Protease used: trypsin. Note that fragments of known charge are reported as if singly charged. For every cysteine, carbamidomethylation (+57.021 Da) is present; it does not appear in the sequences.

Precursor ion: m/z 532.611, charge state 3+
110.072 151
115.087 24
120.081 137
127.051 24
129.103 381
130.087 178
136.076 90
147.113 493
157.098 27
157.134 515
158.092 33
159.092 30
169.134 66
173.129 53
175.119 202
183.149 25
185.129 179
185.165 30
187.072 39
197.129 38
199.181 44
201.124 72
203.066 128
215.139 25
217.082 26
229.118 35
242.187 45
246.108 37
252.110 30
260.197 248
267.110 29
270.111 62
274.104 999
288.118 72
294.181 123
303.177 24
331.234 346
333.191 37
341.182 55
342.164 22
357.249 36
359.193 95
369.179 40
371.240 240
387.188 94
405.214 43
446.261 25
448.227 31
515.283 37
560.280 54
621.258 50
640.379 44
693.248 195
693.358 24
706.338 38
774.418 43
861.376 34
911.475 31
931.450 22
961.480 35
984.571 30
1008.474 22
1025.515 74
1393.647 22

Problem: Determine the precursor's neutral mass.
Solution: M = (m/z − 1.00728) × 3 = 1594.811 Da.

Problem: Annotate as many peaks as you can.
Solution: 157.134 (a2), 147.113 (y1), 129.103 (y1-H2O), 185.129 (b2), 130.087 (y1-NH3), 110.072 (immonium H), 120.081 (immonium F), 294.181 (y2), 387.188 (internal-ADTV), 1025.515 (y8), 288.118 (internal-ADT), 270.111 (internal-ADT-H2O), 560.280 (y4), 774.418 (y6), 405.214 (y3-H2O), 911.475 (y7)

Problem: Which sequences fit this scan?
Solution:
1. ALADTVNHTLHEFK (confidence 99%)

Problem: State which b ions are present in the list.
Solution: b2.

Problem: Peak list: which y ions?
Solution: y1, y2, y4, y6, y7 and y8.

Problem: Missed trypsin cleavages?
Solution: No site was missed.